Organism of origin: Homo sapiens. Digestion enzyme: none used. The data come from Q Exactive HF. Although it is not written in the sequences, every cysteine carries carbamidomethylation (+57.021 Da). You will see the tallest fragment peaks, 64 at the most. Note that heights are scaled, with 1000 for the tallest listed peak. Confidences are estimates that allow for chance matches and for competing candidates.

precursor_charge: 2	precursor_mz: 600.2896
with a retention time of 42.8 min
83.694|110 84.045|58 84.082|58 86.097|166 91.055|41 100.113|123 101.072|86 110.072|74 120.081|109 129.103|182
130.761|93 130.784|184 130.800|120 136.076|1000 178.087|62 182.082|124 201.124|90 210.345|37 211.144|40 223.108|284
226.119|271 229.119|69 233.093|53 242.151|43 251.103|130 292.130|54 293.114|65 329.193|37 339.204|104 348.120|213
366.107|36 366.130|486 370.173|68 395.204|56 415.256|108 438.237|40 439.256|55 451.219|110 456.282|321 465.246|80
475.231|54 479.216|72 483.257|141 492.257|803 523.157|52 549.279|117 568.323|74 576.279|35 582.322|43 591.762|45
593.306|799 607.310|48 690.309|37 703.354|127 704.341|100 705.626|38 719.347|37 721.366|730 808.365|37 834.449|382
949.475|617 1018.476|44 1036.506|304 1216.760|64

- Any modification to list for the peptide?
  Modifications to report: none.

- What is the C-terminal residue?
  Residue: tyrosine (Y).

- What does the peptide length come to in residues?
  A total of 10 residues.

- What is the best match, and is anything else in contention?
  YSDLQTPGRY (99%)

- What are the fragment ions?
    84.045 imm Q-NH3
  86.097 imm L/I
  101.072 imm Q
  136.076 imm Y
  182.082 y1
  201.124 int DL-CO
  223.108 a2
  229.119 int DL
  233.093 b2-H2O
  242.151 int LQ
  251.103 b2
  348.120 b3-H2O
  366.130 b3
  395.204 y3
  451.219 a4
  479.216 b4
  492.257 y4
  576.279 y5-NH3
  593.306 y5
  690.309 b6-H2O
  703.354 y6-H2O
  704.341 y6-NH3
  721.366 y6
  834.449 y7
  949.475 y8
  1036.506 y9

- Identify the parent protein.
  Patched domain-containing protein 1 (PTCHD1, Q96NR3), residues 84 to 93.

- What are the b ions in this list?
  b2, b3 and b4.

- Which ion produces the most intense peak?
  Peak m/z 136.076 -> imm Y: the immonium ion of tyrosine.